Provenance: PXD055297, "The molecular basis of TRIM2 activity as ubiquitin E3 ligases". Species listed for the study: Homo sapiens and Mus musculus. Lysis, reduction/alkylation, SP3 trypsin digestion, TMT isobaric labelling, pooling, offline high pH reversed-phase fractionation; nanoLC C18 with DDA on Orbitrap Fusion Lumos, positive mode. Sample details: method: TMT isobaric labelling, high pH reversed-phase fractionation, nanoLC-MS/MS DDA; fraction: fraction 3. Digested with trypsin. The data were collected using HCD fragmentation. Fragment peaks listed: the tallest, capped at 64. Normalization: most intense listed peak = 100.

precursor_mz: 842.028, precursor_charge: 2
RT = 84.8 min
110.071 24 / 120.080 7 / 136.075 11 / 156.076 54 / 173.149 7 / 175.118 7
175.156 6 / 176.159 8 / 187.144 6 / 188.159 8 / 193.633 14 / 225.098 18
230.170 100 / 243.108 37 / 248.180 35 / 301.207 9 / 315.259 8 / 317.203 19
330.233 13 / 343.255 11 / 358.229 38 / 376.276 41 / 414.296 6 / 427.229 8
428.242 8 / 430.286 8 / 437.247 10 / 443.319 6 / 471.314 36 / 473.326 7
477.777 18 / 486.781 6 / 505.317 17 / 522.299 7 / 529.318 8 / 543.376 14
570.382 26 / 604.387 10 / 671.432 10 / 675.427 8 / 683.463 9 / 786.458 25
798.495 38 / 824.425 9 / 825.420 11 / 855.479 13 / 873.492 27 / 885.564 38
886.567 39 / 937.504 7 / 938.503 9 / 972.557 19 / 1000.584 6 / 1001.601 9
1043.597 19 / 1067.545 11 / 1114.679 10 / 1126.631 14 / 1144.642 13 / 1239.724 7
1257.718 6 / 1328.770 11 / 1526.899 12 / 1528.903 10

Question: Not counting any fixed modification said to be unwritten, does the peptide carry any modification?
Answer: Yes: a TMT 6/10/11-plex tag on the N-terminus and a TMT 6/10/11-plex tag on K11.

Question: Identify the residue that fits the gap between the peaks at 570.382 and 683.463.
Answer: gap=113.081; residue=leucine or isoleucine (L/I); residue mass=113.084

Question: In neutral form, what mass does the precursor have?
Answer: It is 1682.041 Da, since (m/z − 1.00728) × 2 gives that value.

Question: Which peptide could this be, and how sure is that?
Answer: {"[TMT6plex]-QLVLDPLAVEK[TMT6plex]": 0.99}

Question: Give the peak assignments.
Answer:
mz,ion
230.170,whole tag
330.233,a1
358.229,b1
376.276,y1
443.319,a2
471.314,b2
505.317,y2
570.382,b3
604.387,y3
675.427,y4
683.463,b4
798.495,b5
885.564,y6
886.567,y6 M+1
1000.584,y7

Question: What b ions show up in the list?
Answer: b1, b2, b3, b4 and b5.

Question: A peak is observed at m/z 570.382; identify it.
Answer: At m/z 570.382 the ion is b3, which denotes the first 3 residues (QLV), charge 1+.

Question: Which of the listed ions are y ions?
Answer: y1, y2, y3, y4, y6 and y7.